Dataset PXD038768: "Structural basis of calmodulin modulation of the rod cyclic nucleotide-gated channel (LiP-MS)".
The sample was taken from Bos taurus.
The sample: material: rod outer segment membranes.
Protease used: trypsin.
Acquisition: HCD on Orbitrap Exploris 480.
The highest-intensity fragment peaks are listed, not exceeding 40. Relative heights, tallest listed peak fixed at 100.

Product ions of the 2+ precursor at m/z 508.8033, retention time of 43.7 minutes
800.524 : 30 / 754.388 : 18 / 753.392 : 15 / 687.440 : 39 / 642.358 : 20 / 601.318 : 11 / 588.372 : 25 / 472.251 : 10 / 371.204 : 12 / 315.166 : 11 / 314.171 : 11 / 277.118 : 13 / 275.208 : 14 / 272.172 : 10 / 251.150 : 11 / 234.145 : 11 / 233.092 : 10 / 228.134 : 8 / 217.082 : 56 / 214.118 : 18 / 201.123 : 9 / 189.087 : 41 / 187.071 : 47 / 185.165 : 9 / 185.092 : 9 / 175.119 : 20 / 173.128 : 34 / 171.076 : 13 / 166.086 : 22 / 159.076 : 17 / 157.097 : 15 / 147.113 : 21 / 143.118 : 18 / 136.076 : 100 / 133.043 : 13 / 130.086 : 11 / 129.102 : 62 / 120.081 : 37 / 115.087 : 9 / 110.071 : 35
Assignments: y1-H2O (129.102), y1-NH3 (130.086), y1 (147.113), a2 (189.087), b2 (217.082), y2 (275.208), int. VDV (314.171), y5 (588.372), y6 (687.440), y7 (800.524)
Peptide: SEIVDVVKK, probability 0.99
Formula: C45H81N11O15; Theoretical neutral mass: 1015.5914 Da; Mass error: +0.7 ppm; Explained intensity: 35%; Bond coverage: 5 of 8; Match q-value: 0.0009; Organism: Bos taurus; Residues the ladder does not order: S1-E2, D5-V7